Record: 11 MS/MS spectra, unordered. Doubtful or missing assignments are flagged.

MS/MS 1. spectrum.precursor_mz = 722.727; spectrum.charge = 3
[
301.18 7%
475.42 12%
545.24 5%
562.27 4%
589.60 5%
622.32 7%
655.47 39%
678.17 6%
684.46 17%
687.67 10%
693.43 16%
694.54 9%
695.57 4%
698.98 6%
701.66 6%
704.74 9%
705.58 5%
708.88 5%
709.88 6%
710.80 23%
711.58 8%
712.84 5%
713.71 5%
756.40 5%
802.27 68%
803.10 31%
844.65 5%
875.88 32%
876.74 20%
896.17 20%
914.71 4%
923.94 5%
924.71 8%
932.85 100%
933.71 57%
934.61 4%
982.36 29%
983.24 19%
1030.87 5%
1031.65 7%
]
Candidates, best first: {"NSVNFPQTVLDKKPGHIGGR isolated at M+2": "90%"}
Mods: none | Calculated monoisotopic mass: 2163.1549 Da | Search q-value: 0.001
Peaks accounted for:
[
301.18 7% <b3>
475.42 12% <y9++>
545.24 5% <b5-NH3>
562.27 4% <b5>
589.60 5% <y11++>
622.32 7% <unknown>
655.47 39% <y18+++>
678.17 6% <unknown>
684.46 17% <y19+++>
687.67 10% <unknown>
693.43 16% <y7>
694.54 9% <y7 isotope>
695.57 4% <unknown>
698.98 6% <unknown>
701.66 6% <unknown>
704.74 9% <unknown>
705.58 5% <unknown>
708.88 5% <unknown>
709.88 6% <unknown>
710.80 23% <unknown>
711.58 8% <unknown>
712.84 5% <unknown>
713.71 5% <unknown>
756.40 5% <unknown>
802.27 68% <y15++>
803.10 31% <unknown>
844.65 5% <unknown>
875.88 32% <y16++>
876.74 20% <unknown>
896.17 20% <unknown>
914.71 4% <unknown>
923.94 5% <unknown>
924.71 8% <unknown>
932.85 100% <y17++>
933.71 57% <unknown>
934.61 4% <unknown>
982.36 29% <y18++>
983.24 19% <unknown>
1030.87 5% <unknown>
1031.65 7% <unknown>
]

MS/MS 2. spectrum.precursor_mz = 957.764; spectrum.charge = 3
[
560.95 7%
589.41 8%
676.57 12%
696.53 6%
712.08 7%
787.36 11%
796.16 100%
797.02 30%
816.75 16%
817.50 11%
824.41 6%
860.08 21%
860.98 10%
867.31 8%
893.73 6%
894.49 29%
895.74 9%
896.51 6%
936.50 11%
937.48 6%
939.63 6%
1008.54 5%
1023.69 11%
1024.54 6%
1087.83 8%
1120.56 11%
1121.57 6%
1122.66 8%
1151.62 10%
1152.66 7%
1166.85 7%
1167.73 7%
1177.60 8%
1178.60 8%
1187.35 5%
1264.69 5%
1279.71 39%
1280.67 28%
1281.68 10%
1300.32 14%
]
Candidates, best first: unassigned

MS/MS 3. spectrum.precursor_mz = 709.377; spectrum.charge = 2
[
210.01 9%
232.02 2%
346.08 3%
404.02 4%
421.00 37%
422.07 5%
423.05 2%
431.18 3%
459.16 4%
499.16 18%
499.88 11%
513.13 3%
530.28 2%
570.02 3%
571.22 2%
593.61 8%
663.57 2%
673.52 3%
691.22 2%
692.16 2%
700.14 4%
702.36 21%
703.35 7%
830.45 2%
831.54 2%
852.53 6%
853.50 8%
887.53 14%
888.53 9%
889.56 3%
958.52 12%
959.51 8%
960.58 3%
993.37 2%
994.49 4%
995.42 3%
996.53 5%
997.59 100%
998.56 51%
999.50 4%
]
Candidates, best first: {"AC[Carbamidomethyl]NLAGKPVMVTR isolated at M+1": "99%"}
Mods: carbamidomethylation on C2 | Calculated monoisotopic mass: 1415.7377 Da | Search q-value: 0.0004
Peaks accounted for:
[
210.01 9% <unknown>
232.02 2% <b2>
346.08 3% <b3>
404.02 4% <unknown>
421.00 37% <unknown>
422.07 5% <unknown>
423.05 2% <unknown>
431.18 3% <a4>
459.16 4% <b4>
499.16 18% <unknown>
499.88 11% <unknown>
513.13 3% <b5-NH3>
530.28 2% <b5>
570.02 3% <unknown>
571.22 2% <unknown>
593.61 8% <unknown>
663.57 2% <unknown>
673.52 3% <y12++>
691.22 2% <unknown>
692.16 2% <unknown>
700.14 4% <unknown>
702.36 21% <y6>
703.35 7% <y6 isotope>
830.45 2% <y7>
831.54 2% <unknown>
852.53 6% <unknown>
853.50 8% <unknown>
887.53 14% <y8>
888.53 9% <y8 isotope>
889.56 3% <unknown>
958.52 12% <y9>
959.51 8% <y9 isotope>
960.58 3% <unknown>
993.37 2% <unknown>
994.49 4% <unknown>
995.42 3% <unknown>
996.53 5% <unknown>
997.59 100% <unknown>
998.56 51% <unknown>
999.50 4% <unknown>
]

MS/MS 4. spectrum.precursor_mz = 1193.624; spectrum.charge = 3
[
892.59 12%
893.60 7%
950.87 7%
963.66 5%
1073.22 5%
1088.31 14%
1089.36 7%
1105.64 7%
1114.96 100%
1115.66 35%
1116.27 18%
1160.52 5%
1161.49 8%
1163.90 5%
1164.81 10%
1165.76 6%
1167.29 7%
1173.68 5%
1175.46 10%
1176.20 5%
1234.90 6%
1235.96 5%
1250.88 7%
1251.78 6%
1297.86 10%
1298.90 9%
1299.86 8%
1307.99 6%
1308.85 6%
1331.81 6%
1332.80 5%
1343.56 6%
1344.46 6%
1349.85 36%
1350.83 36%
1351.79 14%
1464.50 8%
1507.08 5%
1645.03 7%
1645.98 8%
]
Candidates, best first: {"EHLSLAGSALSLAVPGSSPSAPELAEAAAGALAEYLR isolated at M+2": "90%"}
Mods: none | Calculated monoisotopic mass: 3575.8471 Da | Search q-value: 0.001
Peaks accounted for:
[
892.59 12% <y8>
893.60 7% <y8 isotope>
950.87 7% <unknown>
963.66 5% <y9>
1073.22 5% <unknown>
1088.31 14% <unknown>
1089.36 7% <unknown>
1105.64 7% <y11>
1114.96 100% <y23++>
1115.66 35% <unknown>
1116.27 18% <unknown>
1160.52 5% <unknown>
1161.49 8% <unknown>
1163.90 5% <unknown>
1164.81 10% <unknown>
1165.76 6% <unknown>
1167.29 7% <unknown>
1173.68 5% <unknown>
1175.46 10% <unknown>
1176.20 5% <unknown>
1234.90 6% <unknown>
1235.96 5% <unknown>
1250.88 7% <b13>
1251.78 6% <b13 isotope>
1297.86 10% <unknown>
1298.90 9% <unknown>
1299.86 8% <unknown>
1307.99 6% <b28++>
1308.85 6% <unknown>
1331.81 6% <b14-H2O>
1332.80 5% <b14-H2O isotope>
1343.56 6% <unknown>
1344.46 6% <unknown>
1349.85 36% <b14>
1350.83 36% <b14 isotope>
1351.79 14% <unknown>
1464.50 8% <unknown>
1507.08 5% <unknown>
1645.03 7% <y16>
1645.98 8% <unknown>
]

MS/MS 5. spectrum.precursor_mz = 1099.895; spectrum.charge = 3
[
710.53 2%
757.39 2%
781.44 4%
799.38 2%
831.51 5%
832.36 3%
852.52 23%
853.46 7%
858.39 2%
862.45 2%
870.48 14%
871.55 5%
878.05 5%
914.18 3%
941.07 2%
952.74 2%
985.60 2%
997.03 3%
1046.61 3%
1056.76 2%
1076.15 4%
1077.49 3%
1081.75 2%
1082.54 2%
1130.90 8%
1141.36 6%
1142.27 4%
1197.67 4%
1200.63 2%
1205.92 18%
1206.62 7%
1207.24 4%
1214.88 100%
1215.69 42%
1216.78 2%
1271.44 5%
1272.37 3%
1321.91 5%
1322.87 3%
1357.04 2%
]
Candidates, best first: {"TQAAAAAATLPAPAPVAAPAAAAGN[Deamidated]GNGNGNGAAAAAAGK": "20%", "TQAAAAAATLPAPAPVAAPAAAAGNGN[Deamidated]GNGNGAAAAAAGK": "15%", "TQAAAAAATLPAPAPVAAPAAAAGNGNGN[Deamidated]GNGAAAAAAGK": "10%"}
The doubt is over which residue is modified.
Peaks accounted for (best match):
[
710.53 2% <unknown>
757.39 2% <b9>
781.44 4% <unknown>
799.38 2% <unknown>
831.51 5% <unknown>
832.36 3% <unknown>
852.52 23% <b10-H2O>
853.46 7% <unknown>
858.39 2% <y11>
862.45 2% <unknown>
870.48 14% <b10>
871.55 5% <b10 isotope>
878.05 5% <unknown>
914.18 3% <unknown>
941.07 2% <unknown>
952.74 2% <unknown>
985.60 2% <unknown>
997.03 3% <unknown>
1046.61 3% <y26++>
1056.76 2% <unknown>
1076.15 4% <unknown>
1077.49 3% <unknown>
1081.75 2% <unknown>
1082.54 2% <unknown>
1130.90 8% <unknown>
1141.36 6% <unknown>
1142.27 4% <unknown>
1197.67 4% <unknown>
1200.63 2% <y15>
1205.92 18% <y30-H2O++ or y30-NH3++>
1206.62 7% <b14>
1207.24 4% <unknown>
1214.88 100% <y30++>
1215.69 42% <unknown>
1216.78 2% <unknown>
1271.44 5% <unknown>
1272.37 3% <unknown>
1321.91 5% <y32++>
1322.87 3% <unknown>
1357.04 2% <unknown>
]

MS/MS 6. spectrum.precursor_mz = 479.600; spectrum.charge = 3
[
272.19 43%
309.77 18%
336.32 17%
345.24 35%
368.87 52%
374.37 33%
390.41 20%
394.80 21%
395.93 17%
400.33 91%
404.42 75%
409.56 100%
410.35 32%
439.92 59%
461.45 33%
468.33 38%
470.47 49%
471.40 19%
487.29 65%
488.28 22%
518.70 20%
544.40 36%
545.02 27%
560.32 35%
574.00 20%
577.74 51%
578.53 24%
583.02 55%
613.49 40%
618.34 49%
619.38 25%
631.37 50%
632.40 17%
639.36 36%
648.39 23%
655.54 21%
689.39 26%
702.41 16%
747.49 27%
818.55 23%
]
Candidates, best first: {"LINHAVVAMSQPR isolated at M+1": "99%"}
Mods: none | Calculated monoisotopic mass: 1434.7766 Da | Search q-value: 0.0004
Peaks accounted for:
[
272.19 43% <y2>
309.77 18% <y5++>
336.32 17% <y6-H2O++>
345.24 35% <y6++>
368.87 52% <unknown>
374.37 33% <b7++>
390.41 20% <unknown>
394.80 21% <y7++>
395.93 17% <unknown>
400.33 91% <y3>
404.42 75% <unknown>
409.56 100% <unknown>
410.35 32% <unknown>
439.92 59% <unknown>
461.45 33% <unknown>
468.33 38% <unknown>
470.47 49% <unknown>
471.40 19% <unknown>
487.29 65% <y4>
488.28 22% <y4 isotope>
518.70 20% <b10++>
544.40 36% <unknown>
545.02 27% <unknown>
560.32 35% <unknown>
574.00 20% <b11-H2O++>
577.74 51% <unknown>
578.53 24% <unknown>
583.02 55% <b11++>
613.49 40% <unknown>
618.34 49% <y5>
619.38 25% <y5 isotope>
631.37 50% <b12++>
632.40 17% <unknown>
639.36 36% <unknown>
648.39 23% <b6>
655.54 21% <unknown>
689.39 26% <y6>
702.41 16% <unknown>
747.49 27% <b7>
818.55 23% <b8>
]

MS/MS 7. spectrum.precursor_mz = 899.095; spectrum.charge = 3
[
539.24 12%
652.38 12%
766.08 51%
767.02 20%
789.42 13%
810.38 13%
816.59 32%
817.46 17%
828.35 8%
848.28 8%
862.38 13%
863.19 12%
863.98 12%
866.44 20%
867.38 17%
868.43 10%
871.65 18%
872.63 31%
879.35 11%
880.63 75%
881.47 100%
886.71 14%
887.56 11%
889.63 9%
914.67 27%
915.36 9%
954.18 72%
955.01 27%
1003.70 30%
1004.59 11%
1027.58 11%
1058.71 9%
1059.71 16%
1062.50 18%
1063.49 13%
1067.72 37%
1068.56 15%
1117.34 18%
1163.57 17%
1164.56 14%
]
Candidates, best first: {"VFAFDQGTPVTPGAC[Carbamidomethyl]TFSSAINSYR isolated at M+2": "90%"}
Mods: carbamidomethylation on C15 | Calculated monoisotopic mass: 2692.2592 Da | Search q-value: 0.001
Peaks accounted for:
[
539.24 12% <y4>
652.38 12% <y5>
766.08 51% <y14++>
767.02 20% <unknown>
789.42 13% <unknown>
810.38 13% <y7>
816.59 32% <y15++>
817.46 17% <unknown>
828.35 8% <unknown>
848.28 8% <b8-H2O>
862.38 13% <unknown>
863.19 12% <unknown>
863.98 12% <unknown>
866.44 20% <b8>
867.38 17% <unknown>
868.43 10% <unknown>
871.65 18% <unknown>
872.63 31% <unknown>
879.35 11% <y8-H2O>
880.63 75% <unknown>
881.47 100% <unknown>
886.71 14% <unknown>
887.56 11% <unknown>
889.63 9% <unknown>
914.67 27% <y17++>
915.36 9% <unknown>
954.18 72% <unknown>
955.01 27% <unknown>
1003.70 30% <unknown>
1004.59 11% <unknown>
1027.58 11% <unknown>
1058.71 9% <unknown>
1059.71 16% <unknown>
1062.50 18% <b10>
1063.49 13% <b10 isotope>
1067.72 37% <unknown>
1068.56 15% <unknown>
1117.34 18% <unknown>
1163.57 17% <b11>
1164.56 14% <b11 isotope>
]

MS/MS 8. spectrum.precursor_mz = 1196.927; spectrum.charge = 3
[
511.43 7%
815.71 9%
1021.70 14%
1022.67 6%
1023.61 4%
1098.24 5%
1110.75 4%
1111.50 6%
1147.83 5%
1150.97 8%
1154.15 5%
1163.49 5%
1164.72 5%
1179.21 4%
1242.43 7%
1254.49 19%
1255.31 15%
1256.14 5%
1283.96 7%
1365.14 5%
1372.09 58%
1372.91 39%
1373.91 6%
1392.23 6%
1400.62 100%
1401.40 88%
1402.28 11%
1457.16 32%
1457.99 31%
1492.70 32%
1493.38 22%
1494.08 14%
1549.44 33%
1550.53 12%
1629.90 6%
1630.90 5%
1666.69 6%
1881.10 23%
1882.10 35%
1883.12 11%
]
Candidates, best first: {"GAQSFLALGPYPVLASN[Deamidated]RDPTMYEFGTRPSSEK isolated at M+1": "90%"}
Mods: deamidation on N17 | Calculated monoisotopic mass: 3586.7402 Da
Peaks accounted for:
[
511.43 7% <unknown>
815.71 9% <y14++>
1021.70 14% <unknown>
1022.67 6% <unknown>
1023.61 4% <unknown>
1098.24 5% <unknown>
1110.75 4% <unknown>
1111.50 6% <y30+++>
1147.83 5% <unknown>
1150.97 8% <unknown>
1154.15 5% <y31+++>
1163.49 5% <unknown>
1164.72 5% <unknown>
1179.21 4% <unknown>
1242.43 7% <y22++>
1254.49 19% <unknown>
1255.31 15% <unknown>
1256.14 5% <unknown>
1283.96 7% <unknown>
1365.14 5% <unknown>
1372.09 58% <y24++>
1372.91 39% <unknown>
1373.91 6% <unknown>
1392.23 6% <unknown>
1400.62 100% <y25++>
1401.40 88% <unknown>
1402.28 11% <unknown>
1457.16 32% <y26++>
1457.99 31% <unknown>
1492.70 32% <y27++>
1493.38 22% <unknown>
1494.08 14% <unknown>
1549.44 33% <y28++>
1550.53 12% <unknown>
1629.90 6% <y14>
1630.90 5% <y14 isotope>
1666.69 6% <y30++>
1881.10 23% <unknown>
1882.10 35% <unknown>
1883.12 11% <unknown>
]

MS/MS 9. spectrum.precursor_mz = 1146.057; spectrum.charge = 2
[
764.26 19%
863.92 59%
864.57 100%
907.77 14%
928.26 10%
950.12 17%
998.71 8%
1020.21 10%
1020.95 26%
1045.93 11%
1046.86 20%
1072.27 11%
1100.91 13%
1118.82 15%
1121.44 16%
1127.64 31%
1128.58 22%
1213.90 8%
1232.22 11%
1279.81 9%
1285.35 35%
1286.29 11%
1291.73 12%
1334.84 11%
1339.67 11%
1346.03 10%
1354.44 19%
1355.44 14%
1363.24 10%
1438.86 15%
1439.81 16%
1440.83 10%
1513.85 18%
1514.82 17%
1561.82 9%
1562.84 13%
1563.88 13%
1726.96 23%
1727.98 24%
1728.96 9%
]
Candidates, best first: {"AEYLSPPLQYDYAAEAFSVR isolated at M+1": "80%"}
Peaks accounted for:
[
764.26 19% <unknown>
863.92 59% <y15++>
864.57 100% <unknown>
907.77 14% <y16++>
928.26 10% <unknown>
950.12 17% <unknown>
998.71 8% <unknown>
1020.21 10% <unknown>
1020.95 26% <unknown>
1045.93 11% <y18++>
1046.86 20% <unknown>
1072.27 11% <unknown>
1100.91 13% <unknown>
1118.82 15% <unknown>
1121.44 16% <unknown>
1127.64 31% <unknown>
1128.58 22% <unknown>
1213.90 8% <unknown>
1232.22 11% <unknown>
1279.81 9% <unknown>
1285.35 35% <unknown>
1286.29 11% <unknown>
1291.73 12% <y11>
1334.84 11% <unknown>
1339.67 11% <unknown>
1346.03 10% <unknown>
1354.44 19% <unknown>
1355.44 14% <unknown>
1363.24 10% <unknown>
1438.86 15% <unknown>
1439.81 16% <unknown>
1440.83 10% <unknown>
1513.85 18% <unknown>
1514.82 17% <unknown>
1561.82 9% <unknown>
1562.84 13% <unknown>
1563.88 13% <unknown>
1726.96 23% <y15>
1727.98 24% <y15 isotope>
1728.96 9% <unknown>
]

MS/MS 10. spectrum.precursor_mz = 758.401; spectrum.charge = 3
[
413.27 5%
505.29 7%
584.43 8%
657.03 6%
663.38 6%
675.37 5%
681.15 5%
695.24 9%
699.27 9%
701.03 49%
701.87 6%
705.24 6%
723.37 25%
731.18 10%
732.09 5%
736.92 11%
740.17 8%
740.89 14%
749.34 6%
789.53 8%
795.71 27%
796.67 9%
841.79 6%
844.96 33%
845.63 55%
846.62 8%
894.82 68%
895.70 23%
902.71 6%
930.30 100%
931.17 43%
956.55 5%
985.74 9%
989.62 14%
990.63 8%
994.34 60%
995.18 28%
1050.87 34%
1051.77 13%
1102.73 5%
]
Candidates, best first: {"TALQAVVEADVELMGLRAEEK isolated at M+1": "90%"}
Mods: none | Calculated monoisotopic mass: 2271.1780 Da | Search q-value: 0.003
Peaks accounted for:
[
413.27 5% <unknown>
505.29 7% <unknown>
584.43 8% <b6>
657.03 6% <unknown>
663.38 6% <unknown>
675.37 5% <unknown>
681.15 5% <unknown>
695.24 9% <unknown>
699.27 9% <unknown>
701.03 49% <y19+++>
701.87 6% <unknown>
705.24 6% <unknown>
723.37 25% <unknown>
731.18 10% <y13++>
732.09 5% <unknown>
736.92 11% <unknown>
740.17 8% <unknown>
740.89 14% <unknown>
749.34 6% <unknown>
789.53 8% <unknown>
795.71 27% <y14++>
796.67 9% <unknown>
841.79 6% <unknown>
844.96 33% <y15++>
845.63 55% <unknown>
846.62 8% <unknown>
894.82 68% <y16++>
895.70 23% <unknown>
902.71 6% <unknown>
930.30 100% <y17++>
931.17 43% <unknown>
956.55 5% <unknown>
985.74 9% <unknown>
989.62 14% <unknown>
990.63 8% <unknown>
994.34 60% <y18++>
995.18 28% <unknown>
1050.87 34% <y19++>
1051.77 13% <unknown>
1102.73 5% <unknown>
]

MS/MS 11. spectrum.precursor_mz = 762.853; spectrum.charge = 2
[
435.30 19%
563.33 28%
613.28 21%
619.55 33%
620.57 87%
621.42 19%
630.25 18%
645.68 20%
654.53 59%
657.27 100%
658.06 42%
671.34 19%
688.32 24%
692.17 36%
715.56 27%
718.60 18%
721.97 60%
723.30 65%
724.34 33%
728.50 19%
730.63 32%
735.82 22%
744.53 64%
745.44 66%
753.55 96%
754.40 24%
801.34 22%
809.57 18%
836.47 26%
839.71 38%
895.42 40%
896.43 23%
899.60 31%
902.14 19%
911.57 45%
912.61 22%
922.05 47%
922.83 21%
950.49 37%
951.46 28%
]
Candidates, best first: {"SEQTQNLC[Carbamidomethyl]QLM[Oxidation]R isolated at M+1": "99%"}
Mods: carbamidomethylation on C8 and oxidation on M11 | Calculated monoisotopic mass: 1522.6868 Da | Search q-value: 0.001
Peaks accounted for:
[
435.30 19% <y3>
563.33 28% <y4>
613.28 21% <unknown>
619.55 33% <unknown>
620.57 87% <unknown>
621.42 19% <unknown>
630.25 18% <unknown>
645.68 20% <unknown>
654.53 59% <y10++>
657.27 100% <unknown>
658.06 42% <unknown>
671.34 19% <b6-NH3>
688.32 24% <b6>
692.17 36% <unknown>
715.56 27% <unknown>
718.60 18% <unknown>
721.97 60% <unknown>
723.30 65% <y5>
724.34 33% <y5 isotope>
728.50 19% <unknown>
730.63 32% <unknown>
735.82 22% <unknown>
744.53 64% <unknown>
745.44 66% <unknown>
753.55 96% <precursor-H2O++>
754.40 24% <unknown>
801.34 22% <b7>
809.57 18% <unknown>
836.47 26% <y6>
839.71 38% <unknown>
895.42 40% <unknown>
896.43 23% <unknown>
899.60 31% <unknown>
902.14 19% <unknown>
911.57 45% <unknown>
912.61 22% <unknown>
922.05 47% <unknown>
922.83 21% <unknown>
950.49 37% <y7>
951.46 28% <y7 isotope>
]

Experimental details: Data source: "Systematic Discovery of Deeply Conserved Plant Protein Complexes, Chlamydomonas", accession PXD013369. The sample is from Chlamydomonas reinhardtii. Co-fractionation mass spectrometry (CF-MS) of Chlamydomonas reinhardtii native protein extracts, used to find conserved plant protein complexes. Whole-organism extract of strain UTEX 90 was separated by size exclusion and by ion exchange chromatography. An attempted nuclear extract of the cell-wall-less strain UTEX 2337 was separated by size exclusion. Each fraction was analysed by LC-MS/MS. Digestion: trypsin. Fragments were measured at unit resolution, so match them within 0.5 m/z.